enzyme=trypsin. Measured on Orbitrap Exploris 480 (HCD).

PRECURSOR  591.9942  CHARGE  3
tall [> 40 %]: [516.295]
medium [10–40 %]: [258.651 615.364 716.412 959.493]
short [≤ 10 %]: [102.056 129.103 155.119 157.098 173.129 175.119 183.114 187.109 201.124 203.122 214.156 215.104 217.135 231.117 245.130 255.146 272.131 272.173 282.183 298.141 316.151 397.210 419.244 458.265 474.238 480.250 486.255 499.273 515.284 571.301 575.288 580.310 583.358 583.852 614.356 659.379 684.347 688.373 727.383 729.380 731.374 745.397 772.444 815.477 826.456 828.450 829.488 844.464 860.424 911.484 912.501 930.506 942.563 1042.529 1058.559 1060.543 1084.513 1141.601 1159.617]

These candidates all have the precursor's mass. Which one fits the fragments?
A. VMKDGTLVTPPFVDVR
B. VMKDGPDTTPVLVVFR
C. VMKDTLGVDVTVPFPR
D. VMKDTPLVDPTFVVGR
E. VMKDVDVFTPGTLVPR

Candidate C, VMKDTLGVDVTVPFPR.

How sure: 99%
Fragment ions:
  175.119 y_1
  272.173 y_2
  419.244 y_3
  516.295 y_4
  258.651 y_4^2+
  615.364 y_5
  716.412 y_6
  815.477 y_7
  930.506 y_8
  231.117 b_2
  474.238 b_4
  575.288 b_5
  688.373 b_6
  745.397 b_7
  844.464 b_8
  959.493 b_9
  480.250 b_9^2+
  1058.559 b_10
  1159.617 b_11
  580.310 b_11^2+
  255.146 y_2-NH3
  499.273 y_4-NH3
  912.501 y_8-H2O
  727.383 b_7-H2O
  826.456 b_8-H2O
  1141.601 b_11-H2O
  571.301 b_11-H2O^2+
  203.122 a_2
  129.103 GV-CO internal
  157.098 GV internal
  173.129 VT-CO internal
  183.114 VT-H2O internal
  187.109 VD-CO internal
  201.124 VT internal
  215.104 VD internal
  217.135 PF-CO internal
  245.130 PF internal
  298.141 DVT-H2O internal
  316.151 DVT internal
  458.265 KDTL internal